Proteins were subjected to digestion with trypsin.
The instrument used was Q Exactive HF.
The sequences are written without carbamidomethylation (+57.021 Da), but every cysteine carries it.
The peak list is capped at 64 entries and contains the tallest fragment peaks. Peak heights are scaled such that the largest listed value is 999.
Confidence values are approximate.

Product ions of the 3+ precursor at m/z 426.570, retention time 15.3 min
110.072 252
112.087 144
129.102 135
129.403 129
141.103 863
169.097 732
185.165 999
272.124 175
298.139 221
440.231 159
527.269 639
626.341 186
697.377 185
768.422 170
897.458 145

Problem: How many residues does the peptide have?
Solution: It contains 13 residues.

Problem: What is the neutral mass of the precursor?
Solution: 1276.688 Da, obtained as 3 × (m/z − 1.00728).

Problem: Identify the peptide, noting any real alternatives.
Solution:
1. LVPAEAAVSAHGR (prob. 0.99)

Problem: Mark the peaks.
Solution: 110.072 is H immonium, 112.087 is R-NH3 immonium, 141.103 is int PA-CO, 169.097 is int PA, 185.165 is a2, 272.124 is int AEA, 298.139 is int PAE, 440.231 is y4, 527.269 is y5, 626.341 is y6, 697.377 is y7, 768.422 is y8, 897.458 is y9

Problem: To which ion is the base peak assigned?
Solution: Assignment for m/z 185.165: a2, i.e. the first 2 residues (LV), charge 1+, minus CO.